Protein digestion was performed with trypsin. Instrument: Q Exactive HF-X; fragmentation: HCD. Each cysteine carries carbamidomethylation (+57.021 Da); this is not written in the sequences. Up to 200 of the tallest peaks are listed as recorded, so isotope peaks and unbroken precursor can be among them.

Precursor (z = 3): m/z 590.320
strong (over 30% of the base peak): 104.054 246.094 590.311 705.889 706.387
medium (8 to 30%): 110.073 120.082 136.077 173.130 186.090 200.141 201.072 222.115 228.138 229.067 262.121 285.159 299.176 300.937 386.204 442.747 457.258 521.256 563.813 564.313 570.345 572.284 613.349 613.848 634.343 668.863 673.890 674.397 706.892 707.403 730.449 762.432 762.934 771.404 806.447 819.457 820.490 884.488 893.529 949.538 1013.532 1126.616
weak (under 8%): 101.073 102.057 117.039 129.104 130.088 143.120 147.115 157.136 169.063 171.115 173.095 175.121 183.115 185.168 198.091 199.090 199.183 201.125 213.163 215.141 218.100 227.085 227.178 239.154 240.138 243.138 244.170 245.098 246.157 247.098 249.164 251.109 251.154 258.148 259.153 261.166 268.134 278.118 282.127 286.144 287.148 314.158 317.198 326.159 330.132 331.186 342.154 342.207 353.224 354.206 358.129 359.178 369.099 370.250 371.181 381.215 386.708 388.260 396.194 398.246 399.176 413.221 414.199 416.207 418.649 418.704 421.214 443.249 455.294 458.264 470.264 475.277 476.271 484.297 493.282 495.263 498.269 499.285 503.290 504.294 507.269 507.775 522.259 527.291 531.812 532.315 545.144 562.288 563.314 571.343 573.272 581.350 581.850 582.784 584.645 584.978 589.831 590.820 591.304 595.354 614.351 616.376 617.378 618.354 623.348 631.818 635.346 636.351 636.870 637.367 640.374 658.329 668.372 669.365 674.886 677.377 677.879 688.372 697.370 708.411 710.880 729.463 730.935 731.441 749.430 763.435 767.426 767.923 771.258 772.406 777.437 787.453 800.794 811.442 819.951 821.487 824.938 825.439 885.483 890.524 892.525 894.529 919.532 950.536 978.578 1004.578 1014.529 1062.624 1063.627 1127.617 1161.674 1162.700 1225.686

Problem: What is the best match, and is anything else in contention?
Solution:
1. MNIGQVLELHIGM(+15.99)AAR | 0.99

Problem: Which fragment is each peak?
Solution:
m/z 101.07: immonium Q
m/z 102.06: immonium E
m/z 104.05: immonium M
m/z 110.07: immonium H
m/z 143.12: internal-IG-28
m/z 171.12: internal-IG
m/z 175.12: y1
m/z 185.17: internal-VL-28
m/z 186.09: internal-GQ
m/z 200.14: internal-NI-28
m/z 213.16: internal-VL
m/z 215.14: internal-LE-28
m/z 218.10: a2
m/z 228.14: internal-NI
m/z 229.07: b2-17
m/z 243.14: internal-LE
m/z 246.09: b2
m/z 246.16: y2
m/z 247.10: b2 M+1
m/z 251.15: internal-LH
m/z 285.16: internal-NIG
m/z 299.18: internal-IGQ
m/z 317.20: y3
m/z 331.19: a3
m/z 342.15: b3-17
m/z 342.21: internal-VLE
m/z 354.21: y7-64^2
m/z 359.18: b3
m/z 386.20: y7^2
m/z 386.71: y7^2 M+1
m/z 398.25: internal-IGQV
m/z 399.18: b4-17
m/z 413.22: internal-NIGQ
m/z 442.75: y8^2
m/z 443.25: y8^2 M+1
m/z 455.29: internal-VLEL
m/z 457.26: y5-64
m/z 458.26: y5-64 M+1
m/z 470.26: internal-QVLE
m/z 493.28: internal-LELH
m/z 498.27: y9-18^2
m/z 507.27: y9^2
m/z 521.26: y5
m/z 522.26: y5 M+1
m/z 531.81: y10-64^2
m/z 532.32: y10-64^2 M+1
m/z 563.81: y10^2
m/z 564.31: y10^2 M+1
m/z 570.35: y6-64
m/z 571.34: y6-64 M+1
m/z 581.35: y11-64^2
m/z 581.85: y11-64^2 M+1
m/z 584.65: prec-17^3
m/z 584.98: prec-17^3 M+1
m/z 613.35: y11^2
m/z 613.85: y11^2 M+1
m/z 614.35: y11^2 M+2
m/z 634.34: y6
m/z 635.35: y6 M+1
m/z 668.37: y12-18^2
m/z 668.86: y12-17^2
m/z 669.37: y12-17^2 M+1
m/z 673.89: y13-64^2
m/z 674.40: y13-64^2 M+1
m/z 677.38: y12^2
m/z 677.88: y12^2 M+1
m/z 697.37: y13-17^2
m/z 705.89: y13^2
m/z 706.39: y13^2 M+1
m/z 706.89: y13^2 M+2
m/z 707.40: y7-64
m/z 708.41: y7-64 M+1
m/z 762.43: y14^2
m/z 762.93: y14^2 M+1
m/z 763.44: y14^2 M+2
m/z 771.40: y7
m/z 772.41: y7 M+1
m/z 787.45: y15-64^2
m/z 819.46: y15^2
m/z 820.49: y8-64
m/z 821.49: y8-64 M+1
m/z 884.49: y8
m/z 885.48: y8 M+1
m/z 949.54: y9-64
m/z 950.54: y9-64 M+1
m/z 1013.53: y9
m/z 1014.53: y9 M+1
m/z 1062.62: y10-64
m/z 1063.63: y10-64 M+1
m/z 1126.62: y10
m/z 1127.62: y10 M+1
m/z 1225.69: y11